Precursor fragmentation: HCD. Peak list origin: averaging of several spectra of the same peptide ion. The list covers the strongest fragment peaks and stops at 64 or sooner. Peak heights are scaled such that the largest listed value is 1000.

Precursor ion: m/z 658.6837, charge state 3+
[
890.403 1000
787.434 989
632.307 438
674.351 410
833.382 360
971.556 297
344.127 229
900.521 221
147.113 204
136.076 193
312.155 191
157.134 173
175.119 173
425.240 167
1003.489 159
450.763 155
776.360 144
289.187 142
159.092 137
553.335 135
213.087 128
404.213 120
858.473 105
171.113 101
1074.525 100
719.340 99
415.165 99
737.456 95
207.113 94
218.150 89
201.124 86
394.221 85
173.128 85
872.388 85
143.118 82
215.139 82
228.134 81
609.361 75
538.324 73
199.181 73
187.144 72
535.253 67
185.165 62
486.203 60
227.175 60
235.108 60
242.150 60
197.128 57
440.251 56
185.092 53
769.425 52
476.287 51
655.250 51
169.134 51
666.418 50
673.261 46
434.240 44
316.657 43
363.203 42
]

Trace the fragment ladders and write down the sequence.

For the precursor at m/z 658.6837 in charge state 3+, the neutral mass is 1973.029 Da.

y ions, from the C-terminus, starting at water plus a proton (19.018):
y1 147.113: +128.095 = K
y2 218.150: +71.037 = A
y3 289.187: +71.037 = A
y4 404.213: +115.026 = D
y5 535.253: +131.040 = M
y6 632.307: +97.054 = P
y7 719.340: +87.033 = S
y8 776.360: +57.020 = G
y9 833.382: +57.022 = G
y10 890.403: +57.021 = G
y11 1003.489: +113.086 = L/I
y12 1074.525: +71.036 = A
Step from the final y ion to the whole peptide (MH+): 899.51 = an open gap

We read the b series from the N-terminus, starting from a proton (1.007):
b2 235.108: +234.101 = a mass that would fit A + Y, or F + S, or H + P
b3 363.203: +128.095 = K
b? 674.351: +311.148 = an open gap
b? 787.434: +113.083 = L/I
b? 900.521: +113.087 = L/I
b? 971.556: +71.035 = A

The steps fix [234.101]K[311.148]LLALGGGSPMDAAK, where a mass stands for residues that they leave open. Mass does not tell L from I, so L stands for either.

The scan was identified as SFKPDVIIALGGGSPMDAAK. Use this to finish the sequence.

234.101: SF, 234.100 by calculation
311.148: PDV, 311.148 by calculation
Calculated mass 1973.029 Da; observed 1973.029 Da.

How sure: 99%
Peak identities: [(890.403, "y10"), (787.434, "b7"), (632.307, "y6"), (674.351, "b6"), (833.382, "y9"), (971.556, "b9"), (344.127, "int. PMD"), (900.521, "b8"), (147.113, "y1"), (312.155, "int. PDV"), (425.240, "int. PDVI"), (1003.489, "y11"), (450.763, "b8²⁺"), (776.360, "y8"), (289.187, "y3"), (213.087, "int. PD"), (404.213, "y4"), (171.113, "int. LG"), (1074.525, "y12"), (719.340, "y7"), (415.165, "int. PMDA"), (207.113, "a2"), (218.150, "y2"), (201.124, "y2-NH3"), (394.221, "b7²⁺"), (872.388, "y10-H2O"), (143.118, "int. LG-CO"), (228.134, "int. LGG"), (609.361, "int. PDVIIA"), (538.324, "int. PDVII"), (199.181, "int. II-CO"), (535.253, "y5"), (486.203, "int. PMDAA"), (227.175, "int. II"), (235.108, "b2"), (242.150, "int. ALG"), (440.251, "int. KPDV"), (185.092, "int. SP"), (769.425, "b7-H2O"), (316.657, "y6²⁺"), (363.203, "b3")]